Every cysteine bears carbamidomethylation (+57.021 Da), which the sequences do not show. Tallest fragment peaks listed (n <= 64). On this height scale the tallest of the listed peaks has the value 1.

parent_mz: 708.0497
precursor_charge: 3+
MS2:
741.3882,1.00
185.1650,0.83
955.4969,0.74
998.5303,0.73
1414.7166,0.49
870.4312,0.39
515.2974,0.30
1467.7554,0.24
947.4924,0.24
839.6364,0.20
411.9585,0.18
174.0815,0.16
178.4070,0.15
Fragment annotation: y5+ = 515.30; y7+ = 741.39; y8+ = 870.43; y9+ = 998.53; y17++ = 955.50; a2+ = 185.17
Match: IVQDLIEEALKEPEPAATR
Est. probability: 0.90
Chemical formula: C93H156N24O32 | Backbone bonds with an ion: 5 of 18 | Source protein: Nesprin-1-like isoform X1 (LOC113497210, A0A7E5VVT2) | Measured neutral mass: 2121.127 Da | Residues whose order the peaks leave open: I1-V2, Q3-L10, P13-E14, P15-R19

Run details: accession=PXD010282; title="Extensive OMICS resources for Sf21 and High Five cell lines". Species listed for the study: Spodoptera frugiperda and Trichoplusia ni. Recorded for this sample: strain: High Five; material: cells; extract: tryptic peptides, high pH reversed-phase prefractionated; method: MaxQuant Andromeda peak list, HCD FTMS. Proteolysis: trypsin. Note that fragments of known charge are reported as if singly charged.